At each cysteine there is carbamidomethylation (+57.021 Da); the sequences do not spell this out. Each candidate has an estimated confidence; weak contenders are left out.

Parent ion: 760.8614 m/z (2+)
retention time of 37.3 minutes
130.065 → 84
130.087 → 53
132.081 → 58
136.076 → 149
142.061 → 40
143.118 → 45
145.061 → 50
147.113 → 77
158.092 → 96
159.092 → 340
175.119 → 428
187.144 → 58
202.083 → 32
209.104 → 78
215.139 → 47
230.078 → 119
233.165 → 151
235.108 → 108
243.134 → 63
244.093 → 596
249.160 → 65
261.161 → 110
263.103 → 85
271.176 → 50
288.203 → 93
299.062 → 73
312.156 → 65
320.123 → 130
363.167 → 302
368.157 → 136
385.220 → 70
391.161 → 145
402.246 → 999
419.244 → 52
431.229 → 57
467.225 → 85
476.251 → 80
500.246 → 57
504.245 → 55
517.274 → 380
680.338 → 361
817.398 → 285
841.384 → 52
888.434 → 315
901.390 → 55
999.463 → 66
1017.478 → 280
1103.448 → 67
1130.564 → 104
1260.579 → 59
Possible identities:
#1 AGDFLEAHYN(deam)NLR 0.98
Mods: deamidation on N10
Monoisotopic mass: 1519.7056 Da
Mass error: +1.8 ppm
Matched intensity: 79%
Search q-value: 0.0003
Protein match: Complement C3 (C3, A0A9L0RG95)
Position in protein: 1245-1257
Organism: Equus caballus
Observed mass: 1519.708 Da
Order not shown by the fragments: A1-D3
Labelled peaks: 402.246 y3+, 244.093 b3+, 175.119 y1+, 517.274 y4+, 680.338 y5+, 888.434 y7+, 363.167 a4+, 817.398 y6+, 1017.478 y8+, 233.165 int. FL-CO, 136.076 immonium Y, 391.161 b4+, 320.123 int. GDF, 230.078 int. N(deam)N, 261.161 int. FL, 235.108 int. DF-CO, 1130.564 y9+, 158.092 y1-NH3+, 288.203 y2+, 263.103 int. DF, 476.251 a5+, 209.104 int. AH, 385.220 y3-NH3+, 999.463 y8-H2O+, 243.134 int. LE, 500.246 y4-NH3+, 504.245 b5+, 841.384 b8+, 271.176 y2-NH3+, 215.139 int. LE-CO, 202.083 int. N(deam)N-CO

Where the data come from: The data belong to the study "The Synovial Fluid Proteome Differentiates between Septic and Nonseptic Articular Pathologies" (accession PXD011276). The sample derives from Equus caballus. Recorded for this sample: material: synovial fluid; health: osteochondrosis; extract: ProteoMiner low-abundance protein enrichment, on-bead tryptic digest. Protease: trypsin. Instrument of acquisition: Q Exactive.